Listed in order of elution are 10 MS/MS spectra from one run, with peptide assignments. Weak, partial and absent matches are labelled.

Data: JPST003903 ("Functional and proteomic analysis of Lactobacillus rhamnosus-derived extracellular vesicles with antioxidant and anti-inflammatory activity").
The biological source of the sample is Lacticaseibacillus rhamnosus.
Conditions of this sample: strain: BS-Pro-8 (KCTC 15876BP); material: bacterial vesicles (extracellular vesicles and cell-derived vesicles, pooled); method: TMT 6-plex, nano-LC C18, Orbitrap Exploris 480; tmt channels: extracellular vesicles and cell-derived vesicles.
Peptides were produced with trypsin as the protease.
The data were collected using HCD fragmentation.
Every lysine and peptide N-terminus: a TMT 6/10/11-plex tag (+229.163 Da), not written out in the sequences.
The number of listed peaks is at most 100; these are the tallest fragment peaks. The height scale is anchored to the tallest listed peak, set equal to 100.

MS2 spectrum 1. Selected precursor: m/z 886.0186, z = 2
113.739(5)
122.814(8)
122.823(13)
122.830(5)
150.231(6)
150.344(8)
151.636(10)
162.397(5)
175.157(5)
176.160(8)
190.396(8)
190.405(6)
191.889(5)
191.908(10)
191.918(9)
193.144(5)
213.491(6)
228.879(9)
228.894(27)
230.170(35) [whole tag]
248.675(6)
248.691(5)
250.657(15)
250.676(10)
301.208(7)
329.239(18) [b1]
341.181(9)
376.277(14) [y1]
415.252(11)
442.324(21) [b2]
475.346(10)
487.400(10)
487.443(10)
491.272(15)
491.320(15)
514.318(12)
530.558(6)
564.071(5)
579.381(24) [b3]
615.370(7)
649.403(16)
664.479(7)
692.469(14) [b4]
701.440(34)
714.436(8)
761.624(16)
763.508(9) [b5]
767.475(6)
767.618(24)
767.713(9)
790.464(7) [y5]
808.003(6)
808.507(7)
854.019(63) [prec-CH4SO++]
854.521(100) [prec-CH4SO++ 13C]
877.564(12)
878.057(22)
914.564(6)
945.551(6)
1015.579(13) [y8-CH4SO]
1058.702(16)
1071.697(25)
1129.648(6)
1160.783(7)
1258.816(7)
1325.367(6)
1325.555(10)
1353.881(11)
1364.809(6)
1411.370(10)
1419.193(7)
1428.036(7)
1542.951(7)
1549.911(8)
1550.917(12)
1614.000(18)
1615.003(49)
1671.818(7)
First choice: VLHIAM[Oxidation]ASQAQK
Assignment confidence: good

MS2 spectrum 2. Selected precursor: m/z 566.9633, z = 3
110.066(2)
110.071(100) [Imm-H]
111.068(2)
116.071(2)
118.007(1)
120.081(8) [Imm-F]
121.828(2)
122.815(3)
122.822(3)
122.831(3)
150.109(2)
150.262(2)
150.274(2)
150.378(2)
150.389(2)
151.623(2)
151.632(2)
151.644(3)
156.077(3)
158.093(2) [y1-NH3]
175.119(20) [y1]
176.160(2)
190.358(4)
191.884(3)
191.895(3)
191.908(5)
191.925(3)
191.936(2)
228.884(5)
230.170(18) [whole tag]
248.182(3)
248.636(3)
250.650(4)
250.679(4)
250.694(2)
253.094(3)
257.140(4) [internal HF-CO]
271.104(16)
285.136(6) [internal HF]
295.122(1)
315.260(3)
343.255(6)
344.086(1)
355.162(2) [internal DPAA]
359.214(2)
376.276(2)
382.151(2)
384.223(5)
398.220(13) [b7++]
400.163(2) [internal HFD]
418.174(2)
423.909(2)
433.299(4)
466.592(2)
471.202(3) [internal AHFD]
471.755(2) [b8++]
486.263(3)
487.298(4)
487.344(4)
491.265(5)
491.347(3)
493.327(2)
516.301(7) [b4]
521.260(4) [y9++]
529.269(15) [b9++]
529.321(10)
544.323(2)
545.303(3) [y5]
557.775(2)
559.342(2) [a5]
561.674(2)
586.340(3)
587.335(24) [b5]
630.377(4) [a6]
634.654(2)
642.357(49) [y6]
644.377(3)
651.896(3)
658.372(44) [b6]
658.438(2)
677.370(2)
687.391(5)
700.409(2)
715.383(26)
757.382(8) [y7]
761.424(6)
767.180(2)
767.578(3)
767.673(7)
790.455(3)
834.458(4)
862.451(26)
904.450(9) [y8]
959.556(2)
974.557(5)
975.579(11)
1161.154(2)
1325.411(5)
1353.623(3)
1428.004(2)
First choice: AGSAAAHFDPAAIDR
Assignment confidence: firm

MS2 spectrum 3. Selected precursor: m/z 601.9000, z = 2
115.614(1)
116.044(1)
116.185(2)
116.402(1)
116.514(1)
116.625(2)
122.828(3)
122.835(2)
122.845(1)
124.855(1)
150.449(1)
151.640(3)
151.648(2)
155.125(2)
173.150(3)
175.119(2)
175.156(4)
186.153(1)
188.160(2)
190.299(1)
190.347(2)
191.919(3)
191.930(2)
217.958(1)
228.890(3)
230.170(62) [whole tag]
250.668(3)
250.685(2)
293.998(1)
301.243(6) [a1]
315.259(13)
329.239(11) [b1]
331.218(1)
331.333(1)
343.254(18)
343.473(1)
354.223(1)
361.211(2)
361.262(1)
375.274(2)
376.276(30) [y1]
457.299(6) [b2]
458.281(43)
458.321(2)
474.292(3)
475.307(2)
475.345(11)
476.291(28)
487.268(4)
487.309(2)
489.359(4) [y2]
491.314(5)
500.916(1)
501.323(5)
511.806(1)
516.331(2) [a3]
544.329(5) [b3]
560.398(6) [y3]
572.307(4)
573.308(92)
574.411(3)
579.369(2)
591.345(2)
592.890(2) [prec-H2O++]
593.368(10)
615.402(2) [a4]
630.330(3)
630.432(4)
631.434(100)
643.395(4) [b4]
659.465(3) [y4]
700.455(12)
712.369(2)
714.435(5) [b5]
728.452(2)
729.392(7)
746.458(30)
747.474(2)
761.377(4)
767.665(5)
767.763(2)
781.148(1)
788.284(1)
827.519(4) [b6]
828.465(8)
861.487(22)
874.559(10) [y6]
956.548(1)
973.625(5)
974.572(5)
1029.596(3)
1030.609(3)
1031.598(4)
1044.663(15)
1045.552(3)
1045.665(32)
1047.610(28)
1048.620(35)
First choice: VQSVALK
Assignment confidence: good

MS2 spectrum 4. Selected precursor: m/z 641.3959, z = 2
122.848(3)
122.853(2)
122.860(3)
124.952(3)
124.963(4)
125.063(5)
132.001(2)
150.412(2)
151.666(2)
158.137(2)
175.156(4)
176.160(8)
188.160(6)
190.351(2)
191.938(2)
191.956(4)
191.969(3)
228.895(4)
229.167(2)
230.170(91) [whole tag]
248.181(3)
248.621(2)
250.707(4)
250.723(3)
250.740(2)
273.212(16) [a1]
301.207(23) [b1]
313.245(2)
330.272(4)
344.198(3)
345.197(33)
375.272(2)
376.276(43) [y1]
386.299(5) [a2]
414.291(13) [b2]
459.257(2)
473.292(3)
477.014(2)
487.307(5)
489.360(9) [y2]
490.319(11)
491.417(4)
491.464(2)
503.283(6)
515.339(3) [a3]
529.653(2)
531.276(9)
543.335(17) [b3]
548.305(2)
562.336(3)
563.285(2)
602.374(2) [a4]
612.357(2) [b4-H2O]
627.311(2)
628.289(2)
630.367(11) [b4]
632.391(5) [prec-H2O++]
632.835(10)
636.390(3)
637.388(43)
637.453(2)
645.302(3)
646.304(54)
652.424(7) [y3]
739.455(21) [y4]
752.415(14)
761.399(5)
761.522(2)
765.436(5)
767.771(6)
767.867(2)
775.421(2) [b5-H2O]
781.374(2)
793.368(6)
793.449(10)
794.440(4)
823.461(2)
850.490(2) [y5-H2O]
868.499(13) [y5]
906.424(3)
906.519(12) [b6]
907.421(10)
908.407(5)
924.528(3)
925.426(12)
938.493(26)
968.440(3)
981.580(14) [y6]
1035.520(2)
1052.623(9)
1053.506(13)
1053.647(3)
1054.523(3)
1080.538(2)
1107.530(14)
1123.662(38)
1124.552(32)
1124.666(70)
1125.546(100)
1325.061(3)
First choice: ALESYIK
Assignment confidence: firm

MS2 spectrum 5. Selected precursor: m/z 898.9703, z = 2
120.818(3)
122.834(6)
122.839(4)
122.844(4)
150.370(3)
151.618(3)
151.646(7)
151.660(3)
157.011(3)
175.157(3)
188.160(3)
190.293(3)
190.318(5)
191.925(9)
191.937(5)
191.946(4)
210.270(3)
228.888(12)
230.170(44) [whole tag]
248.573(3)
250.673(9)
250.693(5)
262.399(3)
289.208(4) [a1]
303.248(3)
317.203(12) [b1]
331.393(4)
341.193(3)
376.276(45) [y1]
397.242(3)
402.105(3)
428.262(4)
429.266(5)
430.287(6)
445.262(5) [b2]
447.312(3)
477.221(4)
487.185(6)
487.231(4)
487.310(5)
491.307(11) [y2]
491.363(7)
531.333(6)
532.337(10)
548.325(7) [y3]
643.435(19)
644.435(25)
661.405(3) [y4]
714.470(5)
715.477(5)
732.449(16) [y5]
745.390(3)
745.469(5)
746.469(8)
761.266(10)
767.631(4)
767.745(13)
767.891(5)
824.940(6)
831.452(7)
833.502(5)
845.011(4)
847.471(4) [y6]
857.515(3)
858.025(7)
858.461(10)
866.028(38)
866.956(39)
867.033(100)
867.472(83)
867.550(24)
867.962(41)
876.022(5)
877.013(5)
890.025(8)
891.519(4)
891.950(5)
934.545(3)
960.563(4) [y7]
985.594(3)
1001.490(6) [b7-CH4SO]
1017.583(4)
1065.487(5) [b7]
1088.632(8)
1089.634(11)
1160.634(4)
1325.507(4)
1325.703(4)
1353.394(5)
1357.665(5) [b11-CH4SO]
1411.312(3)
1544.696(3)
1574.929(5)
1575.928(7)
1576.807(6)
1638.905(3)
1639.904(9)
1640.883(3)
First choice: SQMNM[Oxidation]LDAIGDK
Assignment confidence: tentative
Next best: SQM[Oxidation]NMLDAIGDK (tentative)
Apparently also in the isolation window: SLTLTSTM[Oxidation]APGIK/2 at m/z 897.53, with b2 430.287, b3 531.333, y4 643.435, y5 714.470, b5 745.469

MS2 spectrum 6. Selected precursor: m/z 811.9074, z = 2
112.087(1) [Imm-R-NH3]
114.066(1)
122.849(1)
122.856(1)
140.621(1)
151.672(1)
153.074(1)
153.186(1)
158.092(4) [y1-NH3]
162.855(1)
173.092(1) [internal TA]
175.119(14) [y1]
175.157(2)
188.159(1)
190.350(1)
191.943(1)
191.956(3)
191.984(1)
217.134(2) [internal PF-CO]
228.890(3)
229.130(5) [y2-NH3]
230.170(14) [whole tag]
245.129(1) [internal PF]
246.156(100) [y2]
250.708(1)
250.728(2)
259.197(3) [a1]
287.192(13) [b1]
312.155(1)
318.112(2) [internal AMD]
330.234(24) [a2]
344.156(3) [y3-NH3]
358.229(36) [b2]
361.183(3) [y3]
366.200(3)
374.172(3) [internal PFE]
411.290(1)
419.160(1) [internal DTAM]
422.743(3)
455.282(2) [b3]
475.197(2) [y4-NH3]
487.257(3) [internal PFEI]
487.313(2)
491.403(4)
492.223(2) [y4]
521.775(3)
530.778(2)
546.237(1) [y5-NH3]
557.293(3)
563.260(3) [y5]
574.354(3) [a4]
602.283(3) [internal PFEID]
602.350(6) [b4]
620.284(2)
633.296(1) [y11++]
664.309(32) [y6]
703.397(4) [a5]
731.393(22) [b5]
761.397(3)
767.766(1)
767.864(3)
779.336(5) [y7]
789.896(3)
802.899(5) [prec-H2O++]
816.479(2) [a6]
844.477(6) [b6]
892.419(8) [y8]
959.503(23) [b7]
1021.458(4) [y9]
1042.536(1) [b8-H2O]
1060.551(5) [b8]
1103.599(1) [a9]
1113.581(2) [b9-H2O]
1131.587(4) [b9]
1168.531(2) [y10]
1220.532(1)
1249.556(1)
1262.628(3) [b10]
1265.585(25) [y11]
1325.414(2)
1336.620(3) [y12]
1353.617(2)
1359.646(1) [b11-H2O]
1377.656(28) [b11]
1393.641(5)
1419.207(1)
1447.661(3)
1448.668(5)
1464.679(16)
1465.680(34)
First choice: GAPFEIDTAMDAR
Assignment confidence: firm

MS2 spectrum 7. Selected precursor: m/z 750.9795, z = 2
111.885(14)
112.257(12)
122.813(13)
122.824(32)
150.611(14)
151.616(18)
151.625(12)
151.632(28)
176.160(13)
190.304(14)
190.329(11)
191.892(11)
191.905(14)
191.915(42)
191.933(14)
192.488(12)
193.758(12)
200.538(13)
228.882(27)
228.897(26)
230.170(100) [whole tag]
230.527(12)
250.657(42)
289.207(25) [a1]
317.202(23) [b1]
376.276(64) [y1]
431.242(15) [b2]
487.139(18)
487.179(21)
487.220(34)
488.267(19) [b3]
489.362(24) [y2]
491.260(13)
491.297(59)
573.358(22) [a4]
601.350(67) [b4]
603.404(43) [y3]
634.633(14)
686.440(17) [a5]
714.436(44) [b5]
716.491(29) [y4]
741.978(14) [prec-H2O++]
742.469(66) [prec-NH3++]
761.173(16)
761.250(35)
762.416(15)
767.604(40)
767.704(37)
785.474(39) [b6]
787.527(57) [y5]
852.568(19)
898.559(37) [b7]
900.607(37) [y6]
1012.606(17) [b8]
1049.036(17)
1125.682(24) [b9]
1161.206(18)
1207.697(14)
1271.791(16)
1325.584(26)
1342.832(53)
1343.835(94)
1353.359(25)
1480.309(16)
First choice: SNGLIALNLK
Assignment confidence: firm

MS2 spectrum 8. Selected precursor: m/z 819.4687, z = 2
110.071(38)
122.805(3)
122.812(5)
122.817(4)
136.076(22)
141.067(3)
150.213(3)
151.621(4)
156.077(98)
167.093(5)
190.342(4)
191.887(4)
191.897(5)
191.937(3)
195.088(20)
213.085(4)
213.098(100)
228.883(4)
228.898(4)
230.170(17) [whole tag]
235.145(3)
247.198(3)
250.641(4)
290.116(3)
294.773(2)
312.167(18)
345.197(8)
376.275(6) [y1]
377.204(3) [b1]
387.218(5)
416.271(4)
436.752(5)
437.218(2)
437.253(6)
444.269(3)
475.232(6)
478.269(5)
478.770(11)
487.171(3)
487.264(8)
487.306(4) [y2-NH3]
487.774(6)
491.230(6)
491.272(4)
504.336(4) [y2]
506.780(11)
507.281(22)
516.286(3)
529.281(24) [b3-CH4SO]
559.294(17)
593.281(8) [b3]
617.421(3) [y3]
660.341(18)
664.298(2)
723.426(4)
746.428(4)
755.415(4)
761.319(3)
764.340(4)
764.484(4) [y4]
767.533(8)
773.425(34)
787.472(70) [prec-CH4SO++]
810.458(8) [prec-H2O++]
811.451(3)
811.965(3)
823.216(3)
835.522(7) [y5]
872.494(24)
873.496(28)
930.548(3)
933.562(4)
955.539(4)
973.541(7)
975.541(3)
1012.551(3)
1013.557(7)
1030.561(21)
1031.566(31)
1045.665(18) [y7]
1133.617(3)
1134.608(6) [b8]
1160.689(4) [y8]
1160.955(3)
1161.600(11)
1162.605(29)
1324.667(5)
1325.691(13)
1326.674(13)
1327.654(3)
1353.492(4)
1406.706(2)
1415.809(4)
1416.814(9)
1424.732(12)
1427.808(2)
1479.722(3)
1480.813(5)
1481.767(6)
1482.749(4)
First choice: M[Oxidation]TDPIAFLQK
Assignment confidence: good

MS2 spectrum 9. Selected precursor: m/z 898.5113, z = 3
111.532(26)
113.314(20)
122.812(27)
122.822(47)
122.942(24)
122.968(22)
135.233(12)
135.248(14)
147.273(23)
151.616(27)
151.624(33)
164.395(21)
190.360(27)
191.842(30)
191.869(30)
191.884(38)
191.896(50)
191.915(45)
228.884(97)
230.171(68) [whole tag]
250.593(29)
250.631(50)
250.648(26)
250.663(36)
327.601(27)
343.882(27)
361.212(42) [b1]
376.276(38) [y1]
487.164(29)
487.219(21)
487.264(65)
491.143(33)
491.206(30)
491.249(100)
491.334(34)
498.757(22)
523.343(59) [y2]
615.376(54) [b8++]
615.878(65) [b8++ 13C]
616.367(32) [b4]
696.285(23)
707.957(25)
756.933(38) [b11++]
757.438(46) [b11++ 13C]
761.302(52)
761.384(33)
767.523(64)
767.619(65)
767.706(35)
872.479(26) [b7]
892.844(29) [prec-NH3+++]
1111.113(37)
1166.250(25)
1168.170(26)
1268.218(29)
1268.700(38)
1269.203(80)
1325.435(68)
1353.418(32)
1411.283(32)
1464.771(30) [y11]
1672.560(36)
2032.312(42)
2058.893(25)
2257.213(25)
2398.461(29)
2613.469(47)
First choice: MLAAAANKPADETTIVDFK
Assignment confidence: good

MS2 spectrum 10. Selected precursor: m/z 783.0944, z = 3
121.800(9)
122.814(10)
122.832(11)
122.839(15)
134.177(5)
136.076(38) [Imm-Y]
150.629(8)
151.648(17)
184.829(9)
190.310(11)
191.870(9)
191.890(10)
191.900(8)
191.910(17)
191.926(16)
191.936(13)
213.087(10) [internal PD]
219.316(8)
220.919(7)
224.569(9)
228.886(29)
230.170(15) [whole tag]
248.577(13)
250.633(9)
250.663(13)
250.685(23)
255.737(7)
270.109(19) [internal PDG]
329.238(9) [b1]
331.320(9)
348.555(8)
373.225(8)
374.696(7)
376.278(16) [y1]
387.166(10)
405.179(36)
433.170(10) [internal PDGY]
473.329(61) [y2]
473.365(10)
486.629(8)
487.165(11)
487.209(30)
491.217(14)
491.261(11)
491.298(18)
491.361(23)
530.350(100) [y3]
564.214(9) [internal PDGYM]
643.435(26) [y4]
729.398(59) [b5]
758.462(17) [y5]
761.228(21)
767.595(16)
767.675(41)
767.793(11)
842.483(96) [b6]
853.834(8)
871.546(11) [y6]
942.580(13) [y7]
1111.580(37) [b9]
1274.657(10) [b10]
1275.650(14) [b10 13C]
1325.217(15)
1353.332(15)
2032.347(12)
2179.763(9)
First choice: VVEGDIPDGYMALDIGPK
Assignment confidence: firm